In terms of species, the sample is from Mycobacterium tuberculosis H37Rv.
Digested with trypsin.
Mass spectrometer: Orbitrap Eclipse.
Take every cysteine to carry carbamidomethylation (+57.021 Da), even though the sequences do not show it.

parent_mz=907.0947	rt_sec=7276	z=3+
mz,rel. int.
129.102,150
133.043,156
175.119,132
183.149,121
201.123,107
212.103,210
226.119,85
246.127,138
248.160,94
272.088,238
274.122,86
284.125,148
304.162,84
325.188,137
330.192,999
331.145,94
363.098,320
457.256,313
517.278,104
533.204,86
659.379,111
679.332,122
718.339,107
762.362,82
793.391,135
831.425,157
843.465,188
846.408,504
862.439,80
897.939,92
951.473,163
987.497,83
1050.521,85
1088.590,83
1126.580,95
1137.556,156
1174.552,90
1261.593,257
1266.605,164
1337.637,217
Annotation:
248.160	y2 +TK
862.439	y7
1050.521	y9 +ST
1137.556	y10 +S
1266.605	y11 +E
1337.637	y12 +A
762.362	y13^2 +W
846.408	y15^2 +PA
951.473	y17^2 +PL
363.098	b3 +SDC
533.204	b5 +LG
129.102	y1-H2O
284.125	internal DAP
331.145	internal CLG
133.043	C(cam) immonium
Top hit: SDCLGVDAPLPAWAESSTSHYVQTK
Confidence: 90%
PTMs: only the fixed ones; Calculated mass: 2718.2595 Da; Matched intensity: 37%; Backbone bonds with an ion: 11 of 24; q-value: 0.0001; Organism: Mycobacterium tuberculosis; Observed mass: 2718.262 Da; Order not shown by the fragments: S1-C3, L4-G5, V6-A8, P9-L10, P11-A12, S17-T18, S19-Q23, T24-K25